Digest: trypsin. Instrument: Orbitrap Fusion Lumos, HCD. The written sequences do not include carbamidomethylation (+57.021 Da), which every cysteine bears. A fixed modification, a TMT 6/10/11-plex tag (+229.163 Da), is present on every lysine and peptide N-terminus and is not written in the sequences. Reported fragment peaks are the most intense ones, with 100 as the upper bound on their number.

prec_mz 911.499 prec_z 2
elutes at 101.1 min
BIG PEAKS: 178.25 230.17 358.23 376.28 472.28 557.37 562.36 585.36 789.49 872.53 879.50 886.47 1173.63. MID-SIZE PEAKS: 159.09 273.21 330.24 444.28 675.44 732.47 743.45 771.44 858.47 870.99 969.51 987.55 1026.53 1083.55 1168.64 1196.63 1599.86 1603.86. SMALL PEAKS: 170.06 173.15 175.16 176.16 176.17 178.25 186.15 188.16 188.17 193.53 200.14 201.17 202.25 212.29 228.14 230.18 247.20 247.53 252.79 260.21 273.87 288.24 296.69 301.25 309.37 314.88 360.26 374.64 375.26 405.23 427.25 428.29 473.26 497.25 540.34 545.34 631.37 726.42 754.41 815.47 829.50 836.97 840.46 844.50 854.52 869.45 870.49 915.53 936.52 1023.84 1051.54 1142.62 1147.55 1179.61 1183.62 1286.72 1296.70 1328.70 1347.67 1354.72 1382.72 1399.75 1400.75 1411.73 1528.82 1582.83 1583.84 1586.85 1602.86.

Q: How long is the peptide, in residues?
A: Number of residues: 11.

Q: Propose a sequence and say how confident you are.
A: QNIWDM[+15.9949]GGLWK - 99%

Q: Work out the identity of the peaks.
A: 230.17 = intact tag; 472.28 = b2; 879.50 = precursor-CH4SO++; 886.47 = b5; 872.53 = y6-CH4SO; 585.36 = b3; 358.23 = b1; 376.28 = y1; 557.37 = a3; 1173.63 = y8-CH4SO; 562.36 = y2; 789.49 = y5; 987.55 = y7-CH4SO; 330.24 = a1; 743.45 = a4; 771.44 = b4; 444.28 = a2; 1083.55 = b8-CH4SO; 1196.63 = b9-CH4SO; 732.47 = y4; 858.47 = a5; 969.51 = b6-CH4SO; 159.09 = immonium W; 675.44 = y3; 1026.53 = b7-CH4SO; 1286.72 = y9-CH4SO; 1382.72 = b10-CH4SO; 200.14 = internal NI-CO; 1147.55 = b8; 228.14 = internal NI; 936.52 = y6; 869.45 = b5-NH3; 754.41 = b4-NH3; 545.34 = y2-NH3

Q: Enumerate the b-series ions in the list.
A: b1, b2, b3, b4, b5 and b8.

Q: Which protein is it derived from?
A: Proton-translocating NADH-quinone oxidoreductase, chain L (Dhaf_3743, B8FRJ9), residues 379 to 389.

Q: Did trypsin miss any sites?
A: No missed cleavages.

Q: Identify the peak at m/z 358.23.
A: The identity of the m/z 358.23 peak is b1: the first residue (Q), charge 1+.